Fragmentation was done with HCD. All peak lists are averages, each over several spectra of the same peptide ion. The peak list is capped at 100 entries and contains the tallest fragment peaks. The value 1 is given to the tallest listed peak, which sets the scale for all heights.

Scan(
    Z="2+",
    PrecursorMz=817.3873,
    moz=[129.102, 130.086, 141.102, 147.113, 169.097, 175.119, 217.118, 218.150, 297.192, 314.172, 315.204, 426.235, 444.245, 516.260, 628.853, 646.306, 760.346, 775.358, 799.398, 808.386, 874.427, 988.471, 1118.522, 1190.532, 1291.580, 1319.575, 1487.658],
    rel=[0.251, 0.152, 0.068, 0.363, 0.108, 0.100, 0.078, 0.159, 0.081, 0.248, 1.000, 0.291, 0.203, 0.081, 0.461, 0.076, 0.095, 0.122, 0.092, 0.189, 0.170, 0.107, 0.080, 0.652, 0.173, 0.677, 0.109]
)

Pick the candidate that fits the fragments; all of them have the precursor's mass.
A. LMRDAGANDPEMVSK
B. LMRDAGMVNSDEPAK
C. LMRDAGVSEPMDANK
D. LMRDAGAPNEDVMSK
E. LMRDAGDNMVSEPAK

Choose B, LMRDAGMVNSDEPAK.

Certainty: confident
Annotated peaks:
- 147.11: y1
- 218.15: y2
- 315.20: y3
- 444.25: y4
- 646.31: y6
- 760.35: y7
- 1118.52: y11
- 516.26: b4
- 775.36: b7
- 874.43: b8
- 988.47: b9
- 1190.53: b11
- 1319.58: b12
- 1487.66: b14
- 129.10: y1-H2O
- 130.09: y1-NH3
- 297.19: y3-H2O
- 426.24: y4-H2O
- 1291.58: a12
- 808.39: p-H2O++
- 141.10: internal-PA-CO
- 169.10: internal-PA